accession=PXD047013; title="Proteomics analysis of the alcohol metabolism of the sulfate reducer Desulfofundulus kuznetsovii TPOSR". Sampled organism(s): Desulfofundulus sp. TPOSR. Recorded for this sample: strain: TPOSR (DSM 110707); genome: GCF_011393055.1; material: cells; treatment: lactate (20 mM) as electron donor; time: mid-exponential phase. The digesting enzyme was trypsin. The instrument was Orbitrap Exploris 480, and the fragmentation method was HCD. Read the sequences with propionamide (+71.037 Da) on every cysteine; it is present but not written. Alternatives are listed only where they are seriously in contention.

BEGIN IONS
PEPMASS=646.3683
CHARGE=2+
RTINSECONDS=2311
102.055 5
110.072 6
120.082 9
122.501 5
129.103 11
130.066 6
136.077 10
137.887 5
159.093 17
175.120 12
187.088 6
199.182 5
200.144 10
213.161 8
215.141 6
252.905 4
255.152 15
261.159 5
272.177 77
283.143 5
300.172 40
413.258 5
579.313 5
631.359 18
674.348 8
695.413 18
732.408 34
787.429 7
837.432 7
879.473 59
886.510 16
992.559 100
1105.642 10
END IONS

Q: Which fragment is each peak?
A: y(1) +R 175.120, y(6) 631.359, y(7) +T 732.408, y(8) +F 879.473, y(9) +I 992.559, y(10) +I 1105.642, b(2) +WI 300.172, b(3) +I 413.258, a(2) 272.177, int. IF 261.159, imm(F) 120.082, imm(W) 159.093

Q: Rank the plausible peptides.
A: WIIFTSVNGVR
Est. probability: 0.99
Not ruled out: none

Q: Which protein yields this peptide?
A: uroporphyrinogen-III C-methyltransferase (SAMN02745219_03068, A0A1M6L736, Desulfofundulus thermosubterraneus), residues 309 to 319.